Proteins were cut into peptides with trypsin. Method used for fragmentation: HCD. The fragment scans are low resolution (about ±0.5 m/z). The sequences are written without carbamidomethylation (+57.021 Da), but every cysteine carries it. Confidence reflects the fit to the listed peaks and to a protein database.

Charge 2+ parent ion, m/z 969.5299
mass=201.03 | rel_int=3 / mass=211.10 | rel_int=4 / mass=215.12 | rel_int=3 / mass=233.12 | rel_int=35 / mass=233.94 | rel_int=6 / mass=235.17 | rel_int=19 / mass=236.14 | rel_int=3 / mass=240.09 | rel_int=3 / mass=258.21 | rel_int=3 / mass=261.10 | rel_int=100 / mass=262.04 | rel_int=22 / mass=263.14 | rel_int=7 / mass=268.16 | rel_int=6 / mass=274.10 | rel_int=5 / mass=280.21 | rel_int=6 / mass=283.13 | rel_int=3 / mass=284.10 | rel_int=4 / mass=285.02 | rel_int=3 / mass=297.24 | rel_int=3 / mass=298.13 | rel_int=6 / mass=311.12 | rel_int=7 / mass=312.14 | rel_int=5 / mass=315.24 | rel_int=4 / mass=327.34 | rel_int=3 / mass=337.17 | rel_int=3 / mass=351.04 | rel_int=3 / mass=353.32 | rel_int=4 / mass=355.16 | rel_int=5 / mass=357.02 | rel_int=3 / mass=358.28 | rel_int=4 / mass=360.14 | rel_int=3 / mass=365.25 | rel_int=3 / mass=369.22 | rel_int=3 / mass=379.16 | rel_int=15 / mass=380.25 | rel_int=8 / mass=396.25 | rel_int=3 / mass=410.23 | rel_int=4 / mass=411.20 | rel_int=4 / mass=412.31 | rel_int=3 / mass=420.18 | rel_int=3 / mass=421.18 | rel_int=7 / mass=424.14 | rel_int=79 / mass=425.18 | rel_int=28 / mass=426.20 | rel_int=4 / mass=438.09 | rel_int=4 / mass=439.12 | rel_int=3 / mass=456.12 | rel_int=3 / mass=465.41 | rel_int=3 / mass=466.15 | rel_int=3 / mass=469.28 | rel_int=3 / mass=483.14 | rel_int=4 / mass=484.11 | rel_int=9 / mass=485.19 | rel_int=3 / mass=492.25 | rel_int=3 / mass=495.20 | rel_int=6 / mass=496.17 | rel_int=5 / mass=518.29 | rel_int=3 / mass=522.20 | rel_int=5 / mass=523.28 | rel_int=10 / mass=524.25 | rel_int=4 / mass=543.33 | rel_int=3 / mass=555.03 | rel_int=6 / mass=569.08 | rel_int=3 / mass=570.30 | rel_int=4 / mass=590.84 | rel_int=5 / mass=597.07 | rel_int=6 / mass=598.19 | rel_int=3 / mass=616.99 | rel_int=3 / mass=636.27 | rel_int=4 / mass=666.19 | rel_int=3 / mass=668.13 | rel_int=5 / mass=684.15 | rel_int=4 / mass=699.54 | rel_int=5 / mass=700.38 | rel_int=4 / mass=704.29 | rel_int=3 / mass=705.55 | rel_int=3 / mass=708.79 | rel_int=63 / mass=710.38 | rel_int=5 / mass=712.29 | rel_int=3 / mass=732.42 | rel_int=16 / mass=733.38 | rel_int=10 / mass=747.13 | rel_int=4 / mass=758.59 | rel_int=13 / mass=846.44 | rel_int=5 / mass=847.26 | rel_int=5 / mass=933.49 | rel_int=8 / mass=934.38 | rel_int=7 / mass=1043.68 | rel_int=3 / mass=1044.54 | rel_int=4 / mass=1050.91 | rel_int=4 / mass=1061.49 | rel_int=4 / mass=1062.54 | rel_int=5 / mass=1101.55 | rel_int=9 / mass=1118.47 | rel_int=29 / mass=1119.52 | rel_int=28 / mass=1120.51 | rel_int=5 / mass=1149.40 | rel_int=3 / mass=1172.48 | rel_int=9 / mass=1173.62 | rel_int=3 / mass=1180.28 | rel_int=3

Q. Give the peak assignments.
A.
m/z 274.10: y2+ +VR
m/z 421.18: y3+ +F
m/z 732.42: y6+ +PLT
m/z 846.44: y7+ +N
m/z 933.49: y8+ +S
m/z 1061.49: y9+ +Q
m/z 1118.47: y10+ +G
m/z 708.79: y13++ +PSI
m/z 261.10: b2+ +LF
m/z 424.14: b3+ +Y
m/z 523.28: b4+ +V
m/z 1044.54: y9-NH3+
m/z 1101.55: y10-NH3+
m/z 233.12: a2+
m/z 396.25: a3+
m/z 495.20: a4+
m/z 425.18: b3+ 13C
m/z 524.25: b4+ 13C

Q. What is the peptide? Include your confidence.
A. LFYVPSIGQSNPLTFVR
Posterior probability: 0.99
Other possibilities: n/a

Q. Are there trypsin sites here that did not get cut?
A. No.

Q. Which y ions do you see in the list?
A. y2, y3, y6, y7, y8, y9, y10 and y13.

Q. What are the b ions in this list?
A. b2, b3 and b4.

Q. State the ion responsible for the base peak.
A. m/z 261.10 is labelled b2+, which refers to the first 2 residues (LF), charge 1+.